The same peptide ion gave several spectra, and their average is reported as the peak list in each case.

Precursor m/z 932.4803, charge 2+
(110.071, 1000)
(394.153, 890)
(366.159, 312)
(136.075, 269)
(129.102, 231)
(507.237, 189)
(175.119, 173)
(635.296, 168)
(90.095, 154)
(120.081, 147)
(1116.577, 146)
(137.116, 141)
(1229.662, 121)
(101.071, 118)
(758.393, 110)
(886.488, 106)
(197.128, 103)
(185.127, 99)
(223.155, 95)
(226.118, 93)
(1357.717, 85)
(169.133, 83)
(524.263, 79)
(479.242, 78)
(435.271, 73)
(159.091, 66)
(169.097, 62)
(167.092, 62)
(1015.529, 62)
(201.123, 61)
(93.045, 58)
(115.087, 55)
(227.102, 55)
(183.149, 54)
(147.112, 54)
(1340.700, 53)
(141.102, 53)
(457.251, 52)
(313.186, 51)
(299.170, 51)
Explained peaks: y1 +R at 175.119; y3 +FL at 435.271; y6 +GHE at 758.393; y7 +K at 886.488; y8 +E at 1015.529; y9 +T at 1116.577; y10 +L at 1229.662; y11 +Q at 1357.717; b3 +C[+39.9949]LH at 394.153; b4 +L at 507.237; b5 +Q at 635.296; y11-NH3 at 1340.700; a3 at 366.159; a4 at 479.242; Q immonium at 101.071; H immonium at 110.071; F immonium at 120.081
Assignment: C[+39.9949]LHLQLTEKGHEFLR
Reliability: very strong
PTMs: cyclised carbamidomethylation on C1; Matched intensity: 65%; Cleavages seen: 9 of 14; Species: Escherichia coli; Order taken from the database: C1-H3, G10-E12, F13-L14

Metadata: The sample is from Escherichia coli. Peptides were fragmented with HCD.